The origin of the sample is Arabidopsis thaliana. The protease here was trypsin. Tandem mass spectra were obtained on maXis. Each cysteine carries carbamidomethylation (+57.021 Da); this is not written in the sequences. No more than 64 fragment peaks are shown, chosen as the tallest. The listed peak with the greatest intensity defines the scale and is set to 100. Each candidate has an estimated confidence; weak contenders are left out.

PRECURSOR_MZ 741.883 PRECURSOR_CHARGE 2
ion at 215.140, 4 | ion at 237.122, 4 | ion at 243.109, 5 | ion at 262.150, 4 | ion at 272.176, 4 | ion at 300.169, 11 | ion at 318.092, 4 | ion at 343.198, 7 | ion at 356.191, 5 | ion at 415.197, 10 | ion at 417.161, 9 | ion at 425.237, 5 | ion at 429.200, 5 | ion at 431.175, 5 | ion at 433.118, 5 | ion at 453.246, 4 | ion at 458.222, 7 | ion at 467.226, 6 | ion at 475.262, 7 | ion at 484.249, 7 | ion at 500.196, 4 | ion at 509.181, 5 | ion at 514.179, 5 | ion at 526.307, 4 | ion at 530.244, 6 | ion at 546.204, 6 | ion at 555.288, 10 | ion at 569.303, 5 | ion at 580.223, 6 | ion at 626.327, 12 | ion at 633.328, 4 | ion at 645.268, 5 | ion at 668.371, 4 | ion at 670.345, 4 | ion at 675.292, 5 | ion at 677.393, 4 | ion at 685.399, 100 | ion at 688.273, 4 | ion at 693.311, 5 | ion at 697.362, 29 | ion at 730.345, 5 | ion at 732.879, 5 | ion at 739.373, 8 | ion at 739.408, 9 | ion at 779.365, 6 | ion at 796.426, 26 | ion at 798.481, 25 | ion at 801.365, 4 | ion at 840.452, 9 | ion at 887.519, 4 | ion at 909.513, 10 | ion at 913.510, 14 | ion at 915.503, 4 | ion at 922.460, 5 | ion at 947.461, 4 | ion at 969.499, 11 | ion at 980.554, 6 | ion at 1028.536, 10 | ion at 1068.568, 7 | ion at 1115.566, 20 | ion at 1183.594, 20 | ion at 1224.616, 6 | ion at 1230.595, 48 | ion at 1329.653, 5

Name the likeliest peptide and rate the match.
1) LWDVETGLGHLDK (98%)

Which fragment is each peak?
y(5) at 569.303 | y(7) at 739.408 | y(8) at 840.452 | y(9) at 969.499 | y(10) at 1068.568 | y(11) at 1183.594 | b(2) at 300.169 | b(3) at 415.197 | a(2) at 272.176 | prec-H2O^2 at 732.879

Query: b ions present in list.
b2 and b3.

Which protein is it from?
26S proteasome non-ATPase regulatory subunit 2 homolog B (RPN1B, Q6XJG8), residues 424 to 436 (other genes whose proteins hold it: 2).

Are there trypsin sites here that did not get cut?
No missed sites.

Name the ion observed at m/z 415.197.
The peak at m/z 415.197 is assigned to b(3), which represents the first 3 residues (LWD), charge 1+.